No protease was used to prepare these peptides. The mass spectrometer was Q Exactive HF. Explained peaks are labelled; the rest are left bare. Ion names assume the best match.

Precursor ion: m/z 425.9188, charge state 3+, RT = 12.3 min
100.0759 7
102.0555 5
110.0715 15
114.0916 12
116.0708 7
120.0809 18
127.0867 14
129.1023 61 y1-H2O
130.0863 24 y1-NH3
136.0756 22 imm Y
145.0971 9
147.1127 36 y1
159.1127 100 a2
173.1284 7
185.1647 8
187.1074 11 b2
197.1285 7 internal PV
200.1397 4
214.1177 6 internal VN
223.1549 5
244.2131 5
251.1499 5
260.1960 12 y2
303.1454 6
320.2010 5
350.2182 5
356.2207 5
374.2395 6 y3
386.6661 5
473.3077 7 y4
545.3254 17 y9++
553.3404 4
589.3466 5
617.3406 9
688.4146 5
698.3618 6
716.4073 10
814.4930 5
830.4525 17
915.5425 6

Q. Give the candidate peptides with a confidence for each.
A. SVYRTPVVNLK (99%)

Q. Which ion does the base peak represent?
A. m/z 159.1127 = a2; the first 2 residues (SV), charge 1+, minus CO.

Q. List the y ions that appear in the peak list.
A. y1, y2, y3, y4 and y9.

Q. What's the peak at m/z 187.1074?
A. At m/z 187.1074 the ion is b2, which denotes the first 2 residues (SV), charge 1+.

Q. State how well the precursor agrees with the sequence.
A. m/z calculated: 425.9188. Resulting error: -0.1 ppm.